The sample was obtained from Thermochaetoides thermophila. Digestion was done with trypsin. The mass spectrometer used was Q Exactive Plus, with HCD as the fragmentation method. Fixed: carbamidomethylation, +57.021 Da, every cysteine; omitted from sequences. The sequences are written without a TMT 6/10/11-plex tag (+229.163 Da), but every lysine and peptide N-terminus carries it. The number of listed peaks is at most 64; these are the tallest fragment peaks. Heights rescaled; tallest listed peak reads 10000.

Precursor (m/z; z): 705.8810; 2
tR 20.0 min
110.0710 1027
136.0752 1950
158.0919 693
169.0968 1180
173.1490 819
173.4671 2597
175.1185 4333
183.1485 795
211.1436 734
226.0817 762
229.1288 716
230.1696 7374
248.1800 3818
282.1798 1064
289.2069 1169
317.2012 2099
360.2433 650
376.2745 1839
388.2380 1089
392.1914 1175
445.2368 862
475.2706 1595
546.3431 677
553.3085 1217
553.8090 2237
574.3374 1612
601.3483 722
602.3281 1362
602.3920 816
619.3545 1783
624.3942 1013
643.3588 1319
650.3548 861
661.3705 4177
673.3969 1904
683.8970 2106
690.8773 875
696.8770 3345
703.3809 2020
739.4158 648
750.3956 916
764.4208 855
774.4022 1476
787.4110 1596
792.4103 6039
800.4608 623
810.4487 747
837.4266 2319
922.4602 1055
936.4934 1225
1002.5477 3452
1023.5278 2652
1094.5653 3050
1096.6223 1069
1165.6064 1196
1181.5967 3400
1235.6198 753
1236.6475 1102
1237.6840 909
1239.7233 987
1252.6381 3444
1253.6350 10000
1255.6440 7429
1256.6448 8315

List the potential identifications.
  SASVSMPLYAR [0.99]

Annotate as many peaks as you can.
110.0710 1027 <none>
136.0752 1950 <imm Y>
158.0919 693 <y1-NH3>
169.0968 1180 <none>
173.1490 819 <none>
173.4671 2597 <none>
175.1185 4333 <y1>
183.1485 795 <none>
211.1436 734 <none>
226.0817 762 <none>
229.1288 716 <y2-NH3>
230.1696 7374 <tag ion>
248.1800 3818 <none>
282.1798 1064 <none>
289.2069 1169 <a1>
317.2012 2099 <b1>
360.2433 650 <a2>
376.2745 1839 <none>
388.2380 1089 <b2>
392.1914 1175 <y3-NH3>
445.2368 862 <none>
475.2706 1595 <b3>
546.3431 677 <a4>
553.3085 1217 <none>
553.8090 2237 <none>
574.3374 1612 <b4>
601.3483 722 <none>
602.3281 1362 <y5-NH3>
602.3920 816 <none>
619.3545 1783 <y5>
624.3942 1013 <none>
643.3588 1319 <b5-H2O>
650.3548 861 <none>
661.3705 4177 <b5>
673.3969 1904 <none>
683.8970 2106 <none>
690.8773 875 <none>
696.8770 3345 <prec-H2O^2+>
703.3809 2020 <none>
739.4158 648 <none>
750.3956 916 <y6>
764.4208 855 <a6>
774.4022 1476 <b6-H2O>
787.4110 1596 <none>
792.4103 6039 <b6>
800.4608 623 <none>
810.4487 747 <none>
837.4266 2319 <y7>
922.4602 1055 <none>
936.4934 1225 <y8>
1002.5477 3452 <b8>
1023.5278 2652 <y9>
1094.5653 3050 <y10>
1096.6223 1069 <none>
1165.6064 1196 <b9>
1181.5967 3400 <none>
1235.6198 753 <none>
1236.6475 1102 <b10>
1237.6840 909 <none>
1239.7233 987 <none>
1252.6381 3444 <none>
1253.6350 10000 <none>
1255.6440 7429 <none>
1256.6448 8315 <none>